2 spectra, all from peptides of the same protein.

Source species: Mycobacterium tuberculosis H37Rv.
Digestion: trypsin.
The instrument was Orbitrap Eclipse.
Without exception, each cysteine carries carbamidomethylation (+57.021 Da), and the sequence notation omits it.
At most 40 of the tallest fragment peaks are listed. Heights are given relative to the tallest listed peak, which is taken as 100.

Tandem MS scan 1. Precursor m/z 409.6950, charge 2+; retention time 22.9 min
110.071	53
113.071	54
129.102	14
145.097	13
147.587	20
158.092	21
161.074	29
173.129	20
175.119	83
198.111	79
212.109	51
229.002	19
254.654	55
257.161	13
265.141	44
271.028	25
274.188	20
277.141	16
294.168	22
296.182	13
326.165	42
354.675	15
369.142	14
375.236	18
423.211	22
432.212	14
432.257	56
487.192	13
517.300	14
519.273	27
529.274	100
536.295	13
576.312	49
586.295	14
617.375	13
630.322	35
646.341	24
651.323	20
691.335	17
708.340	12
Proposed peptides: {"GMTPQER": "confident"}
Identified fragments: 529.274 y4 | 175.119 y1 | 265.141 y4(2+) | 630.322 y5 | 161.074 a2 | 158.092 y1-NH3

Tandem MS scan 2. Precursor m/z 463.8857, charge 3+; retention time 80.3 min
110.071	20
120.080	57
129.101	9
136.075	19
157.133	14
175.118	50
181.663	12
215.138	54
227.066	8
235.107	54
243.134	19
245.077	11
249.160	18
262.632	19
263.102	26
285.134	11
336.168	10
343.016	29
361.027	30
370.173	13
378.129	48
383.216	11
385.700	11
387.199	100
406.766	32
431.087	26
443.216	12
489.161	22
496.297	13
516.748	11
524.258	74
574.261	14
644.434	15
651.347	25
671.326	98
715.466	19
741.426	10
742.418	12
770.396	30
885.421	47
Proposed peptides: {"LEDFDVFHPDR": "confident"}
Identified fragments: 387.199 y3 | 671.326 y5 | 524.258 y4 | 120.080 immonium F | 215.138 a2 | 235.107 internal-DF-CO | 175.118 y1 | 378.129 internal-DFD | 885.421 y7 | 770.396 y6 | 263.102 internal-DF | 110.071 immonium H | 262.632 y4(2+) | 243.134 b2 | 574.261 y9(2+) | 370.173 y3-NH3 | 443.216 y7(2+) | 385.700 y6(2+) | 285.134 internal-FH | 516.748 y8(2+) | 245.077 internal-ED | 336.168 y5(2+) | 227.066 internal-ED-H2O

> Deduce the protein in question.
Signal recognition particle protein (ffh, P9WGD7).

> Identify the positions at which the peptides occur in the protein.
LEDFDVFHPDR (285-295), GMTPQER (386-392).

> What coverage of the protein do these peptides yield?
They cover 3% of the protein, 18 of its 525 residues.